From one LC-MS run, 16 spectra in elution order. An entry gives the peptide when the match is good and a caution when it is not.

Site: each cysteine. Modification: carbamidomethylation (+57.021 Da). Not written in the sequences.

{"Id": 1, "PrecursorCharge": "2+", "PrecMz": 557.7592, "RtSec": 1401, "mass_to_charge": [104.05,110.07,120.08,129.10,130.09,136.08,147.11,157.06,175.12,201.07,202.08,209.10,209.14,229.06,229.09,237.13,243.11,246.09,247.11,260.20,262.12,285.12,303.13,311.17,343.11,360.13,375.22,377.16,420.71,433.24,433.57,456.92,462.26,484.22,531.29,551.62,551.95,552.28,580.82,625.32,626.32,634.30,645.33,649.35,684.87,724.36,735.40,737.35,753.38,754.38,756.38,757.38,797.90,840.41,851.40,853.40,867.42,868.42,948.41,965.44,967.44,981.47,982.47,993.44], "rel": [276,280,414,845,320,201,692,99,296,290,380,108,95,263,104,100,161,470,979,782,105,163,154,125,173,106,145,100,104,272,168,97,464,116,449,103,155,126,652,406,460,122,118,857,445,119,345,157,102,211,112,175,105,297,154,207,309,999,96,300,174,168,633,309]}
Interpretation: MNNQYSDLK isolated at M+2, secure
Calculated mass: 1111.4968 Da
Bond coverage: 8 of 8
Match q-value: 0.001
Residues whose order the peaks leave open: none
Matched peaks: 129.10 [y1-H2O]; 260.20 [y2]; 147.11 [y1]; 982.47 [y8 13C]; 246.09 [b2]; 462.26 [y4]; 626.32 [y5 13C]; 625.32 [y5]; 130.09 [y1-NH3]; 867.42 [y7]; 104.05 [Imm-M]; 229.06 [b2-NH3]; 754.38 [y6 13C]; 136.08 [Imm-Y]; 343.11 [b3-NH3]; 981.47 [y8]; 375.22 [y3]; 360.13 [b3]; 753.38 [y6]

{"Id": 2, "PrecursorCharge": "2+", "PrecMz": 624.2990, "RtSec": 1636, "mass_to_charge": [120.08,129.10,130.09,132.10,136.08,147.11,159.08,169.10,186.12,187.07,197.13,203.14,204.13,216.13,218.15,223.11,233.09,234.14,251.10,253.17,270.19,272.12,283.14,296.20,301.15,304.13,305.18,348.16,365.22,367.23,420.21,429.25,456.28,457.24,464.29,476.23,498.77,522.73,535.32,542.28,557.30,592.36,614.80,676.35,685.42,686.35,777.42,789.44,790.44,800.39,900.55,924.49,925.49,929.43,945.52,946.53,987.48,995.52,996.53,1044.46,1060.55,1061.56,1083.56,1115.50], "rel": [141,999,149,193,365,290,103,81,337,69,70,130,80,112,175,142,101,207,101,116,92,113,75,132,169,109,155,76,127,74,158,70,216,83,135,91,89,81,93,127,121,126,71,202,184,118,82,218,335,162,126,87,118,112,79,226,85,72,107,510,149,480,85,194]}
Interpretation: IRTGEENEDAI isolated at M+1, secure
Calculated mass: 1245.5837 Da
Bond coverage: 7 of 10
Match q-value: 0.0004
Residues whose order the peaks leave open: I1-R2, T3-E5
Matched peaks: 1044.46 [b9]; 1115.50 [b10]; 132.10 [y1]; 800.39 [b7]; 203.14 [y2]; 557.30 [b5]; 686.35 [b6]; 253.17 [b2-NH3]; 929.43 [b8]; 270.19 [b2]; 522.73 [b9++]

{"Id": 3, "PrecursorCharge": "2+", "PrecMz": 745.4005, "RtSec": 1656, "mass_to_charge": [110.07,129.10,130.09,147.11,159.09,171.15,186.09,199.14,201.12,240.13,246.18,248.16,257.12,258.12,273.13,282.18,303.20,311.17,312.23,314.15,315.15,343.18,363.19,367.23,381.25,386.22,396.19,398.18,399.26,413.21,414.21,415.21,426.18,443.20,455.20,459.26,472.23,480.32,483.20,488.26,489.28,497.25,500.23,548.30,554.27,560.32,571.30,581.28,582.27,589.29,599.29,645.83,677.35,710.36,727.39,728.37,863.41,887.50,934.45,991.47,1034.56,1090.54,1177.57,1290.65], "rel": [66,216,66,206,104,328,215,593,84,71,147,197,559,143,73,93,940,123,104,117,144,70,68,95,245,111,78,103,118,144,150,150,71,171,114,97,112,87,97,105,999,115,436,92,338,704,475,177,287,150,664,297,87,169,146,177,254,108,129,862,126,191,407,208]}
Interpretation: VVISVGAGEEGKDTK isolated at M+1, secure
Calculated mass: 1487.7831 Da
Bond coverage: 11 of 14
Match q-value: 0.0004
Residues whose order the peaks leave open: G8-E9, G11-K12
Matched peaks: 991.47 [y10]; 199.14 [b2]; 1177.57 [y12]; 171.15 [a2]; 645.83 [y13++]; 863.41 [y8]; 381.25 [b4-H2O]; 129.10 [y1-H2O]; 186.09 [internal-GAG]; 1290.65 [y13]; 147.11 [y1]; 248.16 [y2]; 1090.54 [y11]; 589.29 [y12++]; 934.45 [y9]; 399.26 [b4]; 312.23 [b3]; 548.30 [y5]; 480.32 [b5-H2O]; 677.35 [y6]; 363.19 [y3]; 130.09 [y1-NH3]

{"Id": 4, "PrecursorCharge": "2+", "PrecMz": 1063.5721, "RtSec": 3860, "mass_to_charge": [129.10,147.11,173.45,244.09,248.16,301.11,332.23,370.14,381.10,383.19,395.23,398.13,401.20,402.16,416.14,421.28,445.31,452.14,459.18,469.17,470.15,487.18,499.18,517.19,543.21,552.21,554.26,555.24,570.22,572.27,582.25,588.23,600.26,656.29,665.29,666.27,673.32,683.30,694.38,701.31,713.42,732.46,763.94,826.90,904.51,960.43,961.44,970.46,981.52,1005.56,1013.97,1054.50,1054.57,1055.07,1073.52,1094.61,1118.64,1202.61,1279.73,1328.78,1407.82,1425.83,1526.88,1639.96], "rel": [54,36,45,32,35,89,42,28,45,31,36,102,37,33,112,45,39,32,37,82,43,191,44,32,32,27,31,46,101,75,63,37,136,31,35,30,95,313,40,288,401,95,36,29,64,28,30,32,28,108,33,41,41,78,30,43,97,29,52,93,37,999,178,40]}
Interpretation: N[+0.9840]GQDALTPPIITGDSSILGKK, probable
Calculated mass: 2125.1267 Da
Precursor mass error: +1.4 ppm
Bond coverage: 13 of 20
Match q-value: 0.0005
Residues whose order the peaks leave open: N1-Q3, P9-I10, G13-D14, S15-I17, G19-K20
Matched peaks: 1425.83 [y14]; 713.42 [y14++]; 683.30 [b7-H2O]; 701.31 [b7]; 487.18 [b5]; 1526.88 [y15]; 600.26 [b6]; 416.14 [b4]; 1005.56 [y10]; 398.13 [b4-H2O]; 1118.64 [y11]; 673.32 [a7]; 732.46 [y7]; 1328.78 [y13]; 301.11 [b3]; 469.17 [b5-H2O]; 1055.07 [p-NH3++]; 572.27 [a6]; 904.51 [y9]; 582.25 [b6-H2O]; 129.10 [y1-H2O]; 421.28 [internal-PPII]; 470.15 [b5-NH3]; 332.23 [y3]; 1054.57 [p-H2O++]; 1639.96 [y16]; 445.31 [y4]; 401.20 [internal-DALT]; 1407.82 [y14-H2O]; 459.18 [a5]; 147.11 [y1]; 763.94 [y15++]; 244.09 [internal-QD]

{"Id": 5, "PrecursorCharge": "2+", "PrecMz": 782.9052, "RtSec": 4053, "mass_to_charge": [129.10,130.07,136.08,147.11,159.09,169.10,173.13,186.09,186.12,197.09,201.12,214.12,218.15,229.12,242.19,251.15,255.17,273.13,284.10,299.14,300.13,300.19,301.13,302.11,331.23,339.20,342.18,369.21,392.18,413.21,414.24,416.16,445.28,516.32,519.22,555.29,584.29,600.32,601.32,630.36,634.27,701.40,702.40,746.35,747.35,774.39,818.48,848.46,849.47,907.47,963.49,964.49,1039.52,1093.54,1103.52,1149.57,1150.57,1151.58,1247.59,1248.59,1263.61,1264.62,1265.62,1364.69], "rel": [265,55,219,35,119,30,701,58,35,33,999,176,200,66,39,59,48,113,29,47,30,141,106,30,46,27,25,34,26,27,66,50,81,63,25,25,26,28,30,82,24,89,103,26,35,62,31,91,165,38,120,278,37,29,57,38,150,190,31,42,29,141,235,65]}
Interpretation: SLVNWDFANANLKA isolated at M+2, secure
Calculated mass: 1561.7889 Da
Bond coverage: 11 of 13
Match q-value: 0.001
Residues whose order the peaks leave open: S1-L2, K13-A14
Matched peaks: 201.12 [b2]; 173.13 [a2]; 964.49 [y9 13C]; 1265.62 [y11 13C2]; 218.15 [y2]; 1151.58 [y10 13C2]; 214.12 [internal-VN]; 849.47 [y8 13C]; 1150.57 [y10 13C]; 1264.62 [y11 13C]; 300.19 [b3]; 963.49 [y9]; 159.09 [Imm-W]; 273.13 [internal-NW-CO]; 301.13 [internal-NW]; 702.40 [y7 13C]; 848.46 [y8]; 701.40 [y7]; 630.36 [y6]; 445.28 [y4]; 414.24 [b4]; 516.32 [y5]; 186.09 [internal-AN]; 416.16 [internal-NWD]; 331.23 [y3]; 242.19 [internal-LK]; 1149.57 [y10]; 186.12 [internal-VN-CO]; 302.11 [internal-WD]; 601.32 [b5 13C]; 300.13 [internal-NAN]; 1263.61 [y11]; 600.32 [b5]; 413.21 [internal-NANL]

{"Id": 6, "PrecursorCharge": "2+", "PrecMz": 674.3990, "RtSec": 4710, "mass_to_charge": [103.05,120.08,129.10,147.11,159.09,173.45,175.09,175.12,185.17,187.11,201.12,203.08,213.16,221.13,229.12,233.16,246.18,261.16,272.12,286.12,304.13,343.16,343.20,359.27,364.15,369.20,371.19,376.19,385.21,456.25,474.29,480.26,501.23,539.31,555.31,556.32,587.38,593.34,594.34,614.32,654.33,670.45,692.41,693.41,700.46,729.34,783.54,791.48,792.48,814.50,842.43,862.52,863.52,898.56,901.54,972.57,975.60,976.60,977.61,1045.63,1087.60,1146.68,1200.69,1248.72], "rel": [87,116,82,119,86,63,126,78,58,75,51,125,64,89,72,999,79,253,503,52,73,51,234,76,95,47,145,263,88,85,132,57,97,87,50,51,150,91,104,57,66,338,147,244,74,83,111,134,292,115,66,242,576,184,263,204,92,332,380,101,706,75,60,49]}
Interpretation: VGDVIAVVITGFR isolated at M+2, secure
Calculated mass: 1344.7765 Da
Bond coverage: 8 of 12
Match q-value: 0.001
Residues whose order the peaks leave open: V1-D3, T10-F12
Matched peaks: 863.52 [y8 13C]; 272.12 [b3]; 977.61 [y9 13C2]; 976.60 [y9 13C]; 792.48 [y7 13C]; 693.41 [y6 13C]; 862.52 [y8]; 343.20 [a4]; 692.41 [y6]; 371.19 [b4]; 791.48 [y7]; 120.08 [Imm-F]; 594.34 [y5 13C]; 975.60 [y9]; 593.34 [y5]; 129.10 [a2]; 175.12 [y1]; 480.26 [y4]; 556.32 [b6 13C]; 555.31 [b6]

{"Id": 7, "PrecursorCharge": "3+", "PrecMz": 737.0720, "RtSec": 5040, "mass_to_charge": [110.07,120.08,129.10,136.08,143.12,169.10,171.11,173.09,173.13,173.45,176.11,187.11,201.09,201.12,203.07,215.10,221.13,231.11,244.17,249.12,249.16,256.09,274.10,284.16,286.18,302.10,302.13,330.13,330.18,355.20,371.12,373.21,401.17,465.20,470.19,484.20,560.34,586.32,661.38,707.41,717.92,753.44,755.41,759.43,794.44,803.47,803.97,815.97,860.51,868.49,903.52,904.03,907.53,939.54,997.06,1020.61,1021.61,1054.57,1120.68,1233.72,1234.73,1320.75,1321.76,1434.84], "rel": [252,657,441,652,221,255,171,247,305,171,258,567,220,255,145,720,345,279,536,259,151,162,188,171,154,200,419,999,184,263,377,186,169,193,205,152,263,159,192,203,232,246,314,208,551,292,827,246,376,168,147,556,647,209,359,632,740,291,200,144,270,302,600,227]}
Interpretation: VDDASITALSN[+0.9840]VILSFSTKPK isolated at M+2, probable / VDDASITALSNVILSFSTKPK isolated at M+3, outside chance
Calculated mass: 2206.1733 Da
Bond coverage: 16 of 20
Residues whose order the peaks leave open: N11-V12, S17-K19, P20-K21
Matched peaks under the best match: 330.13 [b3]; 803.97 [y15++]; 1021.61 [y9 13C]; 215.10 [b2]; 120.08 [Imm-F]; 907.53 [y8]; 1020.61 [y9]; 1321.76 [y12]; 187.11 [a2]; 904.03 [y17++]; 794.44 [y7]; 244.17 [y2]; 129.10 [y1-H2O]; 302.13 [a3]; 860.51 [y16++]; 997.06 [y19++]; 173.13 [internal-SI-CO]; 1054.57 [y20++]; 1234.73 [y11]; 560.34 [y5]; 201.12 [internal-SI]; 173.09 [internal-TA]; 753.44 [y14++]; 717.92 [y13++]; 1434.84 [y13]; 939.54 [y18++]; 470.19 [b5-H2O]; 707.41 [y6]; 661.38 [y12++]; 401.17 [b4]; 203.07 [internal-SN[+0.9840]]

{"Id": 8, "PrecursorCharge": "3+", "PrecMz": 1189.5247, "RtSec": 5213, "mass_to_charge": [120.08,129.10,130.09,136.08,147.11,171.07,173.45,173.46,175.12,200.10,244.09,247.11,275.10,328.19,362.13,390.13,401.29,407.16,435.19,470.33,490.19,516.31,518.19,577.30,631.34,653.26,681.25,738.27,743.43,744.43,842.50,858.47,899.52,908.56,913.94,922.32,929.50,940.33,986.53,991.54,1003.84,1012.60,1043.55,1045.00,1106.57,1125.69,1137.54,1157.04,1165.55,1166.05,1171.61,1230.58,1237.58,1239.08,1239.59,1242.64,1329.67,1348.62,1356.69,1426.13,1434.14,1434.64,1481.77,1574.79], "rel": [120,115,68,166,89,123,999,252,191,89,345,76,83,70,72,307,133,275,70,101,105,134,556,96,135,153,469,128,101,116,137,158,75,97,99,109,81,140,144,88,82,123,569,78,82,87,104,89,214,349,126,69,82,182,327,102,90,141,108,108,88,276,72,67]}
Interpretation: QYDQYGDSMFGGQNFHDFANAQGGANLDDILR isolated at M+2, probable / QYDQYGDSMFGGQN[+0.9840]FHDFANAQGGANLDDILR isolated at M+1, outside chance
Calculated mass: 3563.5437 Da
Bond coverage: 18 of 31
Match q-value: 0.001
Residues whose order the peaks leave open: Q1-D3, Q4-Y5, G6-M9, G11-F15, H16-D17, F18-A19
Matched peaks under the best match: 1043.55 [y10]; 518.19 [b4-NH3]; 681.25 [b5-NH3]; 1166.05 [y22++ 13C]; 244.09 [internal-DQ]; 1239.59 [y23++ 13C]; 390.13 [b3-NH3]; 1434.64 [y27++ 13C]; 407.16 [b3]; 1165.55 [y22++]; 175.12 [y1]; 1239.08 [y23++]; 136.08 [Imm-Y]; 858.47 [y7]; 986.53 [y9]; 940.33 [b8-NH3]; 631.34 [y5]; 516.31 [y4]; 401.29 [y3]; 738.27 [b6-NH3]; 1171.61 [y11]; 120.08 [Imm-F]; 744.43 [y6]; 1356.69 [y13]; 1242.64 [y12]; 913.94 [y17++]; 577.30 [y11-H2O++]; 1157.04 [y22-NH3++]; 200.10 [internal-AQ]; 1434.14 [y27++]; 275.10 [b2-NH3]; 929.50 [y8]; 1230.58 [y23-NH3++]; 1574.79 [y15]

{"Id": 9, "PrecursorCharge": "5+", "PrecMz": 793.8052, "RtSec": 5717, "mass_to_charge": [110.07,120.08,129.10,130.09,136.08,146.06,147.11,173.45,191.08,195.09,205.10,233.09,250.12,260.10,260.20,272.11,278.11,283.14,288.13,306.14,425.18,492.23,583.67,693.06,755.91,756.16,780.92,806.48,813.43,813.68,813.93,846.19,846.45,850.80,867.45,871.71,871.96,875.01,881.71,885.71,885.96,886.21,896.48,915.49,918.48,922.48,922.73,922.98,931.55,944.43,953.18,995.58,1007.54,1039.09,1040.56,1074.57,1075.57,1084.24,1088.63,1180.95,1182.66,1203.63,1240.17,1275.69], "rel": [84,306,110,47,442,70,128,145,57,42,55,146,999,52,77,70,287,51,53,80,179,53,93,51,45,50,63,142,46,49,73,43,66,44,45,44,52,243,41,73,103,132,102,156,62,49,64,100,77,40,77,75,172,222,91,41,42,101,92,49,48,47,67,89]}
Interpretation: NYFGTMMVYLGHADGMVSGAIHTTQETIRPALQIIK isolated at M+1, secure
Calculated mass: 3962.9845 Da
Bond coverage: 19 of 35
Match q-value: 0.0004
Residues whose order the peaks leave open: N1-Y2, G4-M6, G15-M16, G19-A20, T23-I34
Matched peaks: 250.12 [a2]; 136.08 [Imm-Y]; 120.08 [Imm-F]; 278.11 [b2]; 875.01 [y15++]; 1039.09 [y19++]; 425.18 [b3]; 1007.54 [y28+++]; 915.49 [y26+++]; 806.48 [y14++]; 147.11 [y1]; 129.10 [y1-H2O]; 896.48 [y25+++]; 1084.24 [y30+++]; 583.67 [y15+++]; 1088.63 [y20++]; 1040.56 [y29+++]; 1275.69 [y24++]; 110.07 [Imm-H]; 306.14 [internal-FGT]; 931.55 [y16++]; 953.18 [y27+++]; 260.20 [y2]; 995.58 [y18++]; 1240.17 [y23++]; 205.10 [internal-FG]; 288.13 [internal-FGT-H2O]; 260.10 [b2-H2O]; 693.06 [y19+++]; 1182.66 [y22++]; 130.09 [y1-NH3]; 850.80 [y24+++]; 195.09 [internal-GH]

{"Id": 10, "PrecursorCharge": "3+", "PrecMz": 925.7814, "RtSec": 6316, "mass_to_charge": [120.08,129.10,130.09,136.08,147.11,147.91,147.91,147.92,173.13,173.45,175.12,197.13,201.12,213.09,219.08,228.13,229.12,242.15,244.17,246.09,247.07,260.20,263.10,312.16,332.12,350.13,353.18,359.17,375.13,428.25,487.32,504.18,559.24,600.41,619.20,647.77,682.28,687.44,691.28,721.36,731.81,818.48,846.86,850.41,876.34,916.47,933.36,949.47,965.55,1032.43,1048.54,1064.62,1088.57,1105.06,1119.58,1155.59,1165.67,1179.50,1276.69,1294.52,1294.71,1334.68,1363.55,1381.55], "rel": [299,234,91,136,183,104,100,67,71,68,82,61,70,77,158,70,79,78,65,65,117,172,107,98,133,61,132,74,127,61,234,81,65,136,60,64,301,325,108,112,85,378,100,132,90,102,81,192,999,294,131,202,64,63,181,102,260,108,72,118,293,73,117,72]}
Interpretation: DMQEDKEGVFDSVETVFMSLNILK isolated at M+1, secure
Calculated mass: 2773.3190 Da
Bond coverage: 20 of 23
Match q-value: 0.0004
Residues whose order the peaks leave open: D1-M2, K6-E7, N21-I22
Matched peaks: 965.55 [y8]; 818.48 [y7]; 687.44 [y6]; 682.28 [b12-H2O++]; 120.08 [Imm-F]; 1032.43 [b9]; 1294.71 [y11]; 1165.67 [y10]; 487.32 [y4]; 129.10 [y1-H2O]; 1064.62 [y9]; 147.11 [y1]; 260.20 [y2]; 219.08 [a2]; 600.41 [y5]; 332.12 [internal-FDS-H2O]; 375.13 [b3]; 1294.52 [b11]; 1363.55 [b12-H2O]; 247.07 [b2]; 1179.50 [b10]; 691.28 [b12++]; 263.10 [internal-FD]; 846.86 [b15-H2O++]; 130.09 [y1-NH3]; 876.34 [b7]; 731.81 [b13-H2O++]; 933.36 [b8]; 504.18 [b4]; 229.12 [internal-VE]; 1381.55 [b12]; 1276.69 [y11-H2O]; 173.13 [internal-TV-CO]; 201.12 [internal-TV]; 228.13 [internal-LN]; 244.17 [y4++]; 647.77 [b11++]; 428.25 [internal-SLNI]; 350.13 [internal-FDS]; 619.20 [b5]

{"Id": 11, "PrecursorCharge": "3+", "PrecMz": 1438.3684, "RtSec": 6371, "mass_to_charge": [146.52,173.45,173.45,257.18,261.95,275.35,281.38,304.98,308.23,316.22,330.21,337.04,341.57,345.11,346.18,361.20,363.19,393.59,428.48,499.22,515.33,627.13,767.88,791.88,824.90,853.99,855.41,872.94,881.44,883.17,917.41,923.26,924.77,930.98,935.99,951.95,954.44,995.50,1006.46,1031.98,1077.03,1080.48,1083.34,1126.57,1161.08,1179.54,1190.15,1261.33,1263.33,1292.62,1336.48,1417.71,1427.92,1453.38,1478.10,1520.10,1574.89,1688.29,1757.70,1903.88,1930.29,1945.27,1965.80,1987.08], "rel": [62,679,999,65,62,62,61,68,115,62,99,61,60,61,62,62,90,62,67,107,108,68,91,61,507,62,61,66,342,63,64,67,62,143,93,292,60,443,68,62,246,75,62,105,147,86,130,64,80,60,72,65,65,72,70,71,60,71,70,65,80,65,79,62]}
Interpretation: IAEEEHAHYVLLENIVEYVSAPETWVESAEFNHLSEK isolated at M+1, probable
Calculated mass: 4311.0648 Da
Bond coverage: 13 of 36
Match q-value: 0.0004
Residues whose order the peaks leave open: I1-H8, L12-E13, S20-A21, P22-L34, S35-K37
Matched peaks: 824.90 [b14++]; 995.50 [b17++]; 881.44 [b15++]; 951.95 [y16++]; 1077.03 [b18++]; 1161.08 [b20-H2O++]; 930.98 [b16++]; 1126.57 [b19++]; 767.88 [b13++]; 363.19 [y3]; 1179.54 [b10]; 1080.48 [b9]; 872.94 [b15-NH3++]; 917.41 [b8]; 1292.62 [b11]

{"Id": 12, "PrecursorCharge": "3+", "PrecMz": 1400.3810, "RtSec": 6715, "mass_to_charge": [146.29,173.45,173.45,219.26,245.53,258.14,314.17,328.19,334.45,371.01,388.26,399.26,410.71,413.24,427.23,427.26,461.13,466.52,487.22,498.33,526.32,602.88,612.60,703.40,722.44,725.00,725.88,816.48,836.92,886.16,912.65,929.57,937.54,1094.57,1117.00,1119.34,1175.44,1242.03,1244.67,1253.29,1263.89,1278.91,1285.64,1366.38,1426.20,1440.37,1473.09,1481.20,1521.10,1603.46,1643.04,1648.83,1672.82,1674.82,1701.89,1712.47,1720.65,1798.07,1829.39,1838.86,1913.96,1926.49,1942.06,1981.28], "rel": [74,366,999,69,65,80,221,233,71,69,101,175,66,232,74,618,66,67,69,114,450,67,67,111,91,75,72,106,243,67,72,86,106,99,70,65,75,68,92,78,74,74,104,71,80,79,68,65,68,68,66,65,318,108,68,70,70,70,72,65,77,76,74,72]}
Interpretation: IVDVVPVQSPLETLETSSLM[+15.9949]ELEPDESGEEILDSLLQK isolated at M+1, probable / IVDVVPVQSP[+15.9949]LETLETSSLMELEPDESGEEILDSLLQK isolated at M+1, outside chance
Calculated mass: 4197.1025 Da
Bond coverage: 12 of 37
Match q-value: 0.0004
Residues whose order the peaks leave open: I1-D3, P6-V7, P10-E23, P24-S27, G28-E30, D33-L35, L36-K38
Matched peaks under the best match: 427.26 [b4]; 526.32 [b5]; 1672.82 [y15]; 836.92 [y15++]; 328.19 [b3]; 413.24 [internal-VDVV]; 314.17 [internal-VDV]; 399.26 [a4]; 498.33 [a5]; 703.40 [y6]; 1674.82 [y30++]; 816.48 [y7]; 937.54 [b9]; 388.26 [y3]; 1244.67 [y11]; 722.44 [b7]; 929.57 [y8]; 258.14 [y2-NH3]

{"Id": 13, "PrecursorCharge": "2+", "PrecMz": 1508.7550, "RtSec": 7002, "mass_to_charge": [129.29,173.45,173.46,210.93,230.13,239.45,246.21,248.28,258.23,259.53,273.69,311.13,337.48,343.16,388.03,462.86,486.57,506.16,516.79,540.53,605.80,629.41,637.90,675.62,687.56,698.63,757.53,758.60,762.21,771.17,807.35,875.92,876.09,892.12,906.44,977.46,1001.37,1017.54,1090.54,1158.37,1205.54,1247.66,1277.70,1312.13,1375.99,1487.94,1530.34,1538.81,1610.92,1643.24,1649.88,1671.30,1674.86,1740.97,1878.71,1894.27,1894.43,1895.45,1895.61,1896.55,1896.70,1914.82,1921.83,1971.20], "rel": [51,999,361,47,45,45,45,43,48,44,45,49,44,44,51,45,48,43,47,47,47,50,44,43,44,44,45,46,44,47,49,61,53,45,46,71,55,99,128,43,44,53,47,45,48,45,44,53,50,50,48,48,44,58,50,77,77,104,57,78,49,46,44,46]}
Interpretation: GILDGKYDDLPEAAFYMVGTIEEVIEK isolated at M+1, uncertain
Matched peaks: 1090.54 [b10]; 1017.54 [y9]; 977.46 [b9]; 875.92 [b16-H2O++]; 1247.66 [y11]; 906.44 [y16-NH3++]

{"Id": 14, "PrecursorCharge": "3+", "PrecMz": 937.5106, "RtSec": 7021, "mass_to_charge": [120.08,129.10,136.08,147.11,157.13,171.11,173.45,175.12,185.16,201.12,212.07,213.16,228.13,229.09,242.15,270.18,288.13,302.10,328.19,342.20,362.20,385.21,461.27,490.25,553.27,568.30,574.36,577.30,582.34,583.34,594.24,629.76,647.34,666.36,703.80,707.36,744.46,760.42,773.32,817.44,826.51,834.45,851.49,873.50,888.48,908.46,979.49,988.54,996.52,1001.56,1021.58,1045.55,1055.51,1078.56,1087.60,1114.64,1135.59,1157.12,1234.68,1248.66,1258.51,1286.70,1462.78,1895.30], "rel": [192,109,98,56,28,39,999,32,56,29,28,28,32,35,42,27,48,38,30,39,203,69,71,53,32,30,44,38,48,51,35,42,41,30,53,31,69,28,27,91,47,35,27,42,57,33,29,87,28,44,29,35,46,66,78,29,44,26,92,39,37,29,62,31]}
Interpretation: NNPGGLLNQAVGLVDIFVDEGIIVSQK isolated at M+1, secure
Calculated mass: 2808.5022 Da
Bond coverage: 18 of 26
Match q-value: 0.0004
Residues whose order the peaks leave open: P3-L6, N8-Q9, V14-D15, G21-I22, S25-Q26
Matched peaks: 362.20 [y3]; 120.08 [Imm-F]; 129.10 [y1-H2O]; 1234.68 [y11]; 988.54 [y9]; 1087.60 [y10]; 461.27 [y4]; 744.46 [y7]; 385.21 [internal-GLVD]; 1078.56 [b11]; 1462.78 [b15]; 147.11 [y1]; 1135.59 [b12]; 574.36 [y5]; 873.50 [y8]; 1248.66 [b13]; 302.10 [internal-DEG]; 229.09 [b2]; 908.46 [b9]; 553.27 [b6]; 228.13 [internal-GGL]; 328.19 [internal-LVD]; 666.36 [b7]; 979.49 [b10]; 212.07 [b2-NH3]; 270.18 [internal-VGL]

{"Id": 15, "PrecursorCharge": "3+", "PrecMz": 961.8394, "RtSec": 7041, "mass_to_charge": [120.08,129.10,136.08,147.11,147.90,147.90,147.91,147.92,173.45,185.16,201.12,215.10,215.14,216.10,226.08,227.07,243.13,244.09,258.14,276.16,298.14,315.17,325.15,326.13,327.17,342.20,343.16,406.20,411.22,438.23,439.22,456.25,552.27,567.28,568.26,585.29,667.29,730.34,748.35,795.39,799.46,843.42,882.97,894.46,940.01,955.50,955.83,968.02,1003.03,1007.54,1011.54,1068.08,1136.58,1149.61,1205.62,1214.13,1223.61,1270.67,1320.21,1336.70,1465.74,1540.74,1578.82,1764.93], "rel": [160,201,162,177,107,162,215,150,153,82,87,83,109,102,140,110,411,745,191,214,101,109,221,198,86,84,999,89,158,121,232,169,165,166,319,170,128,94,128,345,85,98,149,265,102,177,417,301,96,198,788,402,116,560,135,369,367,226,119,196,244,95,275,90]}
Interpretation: QDVLEYISGLSVLELSELVKDFEEK isolated at M+1, secure
Calculated mass: 2881.4848 Da
Bond coverage: 20 of 24
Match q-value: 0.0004
Residues whose order the peaks leave open: Q1-D2, G9-L10, S11-V12, F22-E23
Matched peaks: 343.16 [b3]; 1011.54 [y18++]; 244.09 [b2]; 1149.61 [y20++]; 955.83 [p-NH3+++]; 243.13 [internal-LE]; 1068.08 [y19++]; 1214.13 [y21++]; 1223.61 [y10]; 795.39 [y6]; 568.26 [b5-NH3]; 968.02 [y17++]; 1578.82 [y13]; 894.46 [y7]; 1465.74 [y12]; 439.22 [b4-NH3]; 1270.67 [y22++]; 325.15 [b3-H2O]; 276.16 [y2]; 129.10 [y1-H2O]; 1007.54 [y8]; 326.13 [b3-NH3]; 1336.70 [y11]; 258.14 [y2-H2O]; 147.11 [y1]; 955.50 [p-H2O+++]; 585.29 [b5]; 456.25 [b4]; 567.28 [b5-H2O]; 552.27 [y4]; 136.08 [Imm-Y]; 120.08 [Imm-F]; 882.97 [y15++]; 226.08 [b2-H2O]; 667.29 [y5]; 748.35 [b6]; 438.23 [b4-H2O]; 1320.21 [y23++]; 1136.58 [y9]; 227.07 [b2-NH3]; 215.14 [internal-LE-CO]; 315.17 [a3]; 216.10 [a2]; 843.42 [b7-H2O]; 1003.03 [y18-NH3++]; 730.34 [b6-H2O]; 1764.93 [y15]; 406.20 [internal-LEY]; 201.12 [internal-IS]; 342.20 [internal-VLE]; 215.10 [internal-DV]

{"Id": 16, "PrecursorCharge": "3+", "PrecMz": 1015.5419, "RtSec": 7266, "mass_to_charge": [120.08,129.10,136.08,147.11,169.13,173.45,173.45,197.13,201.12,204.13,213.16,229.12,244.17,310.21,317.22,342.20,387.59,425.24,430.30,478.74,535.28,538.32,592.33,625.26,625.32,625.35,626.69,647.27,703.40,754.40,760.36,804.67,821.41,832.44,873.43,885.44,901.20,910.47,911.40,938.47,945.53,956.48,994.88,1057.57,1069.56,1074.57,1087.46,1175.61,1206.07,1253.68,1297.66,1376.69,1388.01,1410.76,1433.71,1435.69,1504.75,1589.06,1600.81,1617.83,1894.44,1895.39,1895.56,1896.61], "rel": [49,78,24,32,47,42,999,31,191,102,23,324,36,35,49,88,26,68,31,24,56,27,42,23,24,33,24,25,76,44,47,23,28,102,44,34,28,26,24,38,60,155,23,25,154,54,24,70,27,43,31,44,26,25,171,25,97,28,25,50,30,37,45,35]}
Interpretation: DLLPVIDSLEM[+15.9949]AILAGSNTEIESGELLGK isolated at M+1, probable
Calculated mass: 3042.5682 Da
Bond coverage: 16 of 28
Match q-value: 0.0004
Residues whose order the peaks leave open: D1-L2, P4-V5, I6-I13, S17-N18, S23-E25
Matched peaks: 229.12 [b2]; 201.12 [a2]; 1433.71 [y14]; 204.13 [y2]; 832.44 [y8]; 1504.75 [y15]; 342.20 [b3]; 129.10 [y1-H2O]; 703.40 [y7]; 1175.61 [y11]; 425.24 [internal-PVID]; 945.53 [y9]; 1074.57 [y10]; 1617.83 [y16]; 317.22 [y3]; 1376.69 [y13]; 310.21 [internal-LPV]; 625.35 [internal-PVIDSL]; 147.11 [y1]; 430.30 [y4]; 538.32 [b5]; 1600.81 [y16-NH3]

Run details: The study's record names Sulfurospirillum multivorans and Sulfurospirillum cavolei NBRC 109482. Proteomics of Sulfurospirillum multivorans and Sulfurospirillum cavolei to study fermentative hydrogen production. Cells were grown on pyruvate alone (fermentation) or pyruvate with fumarate as electron acceptor (respiration), and their proteomes were compared to identify the hydrogenase and enzymes involved in fermentation. Sample conditions: material: cells; extract: crude extract, short SDS gel cleanup. Proteins were subjected to digestion with trypsin. Instrument: Orbitrap Fusion; fragmentation: HCD.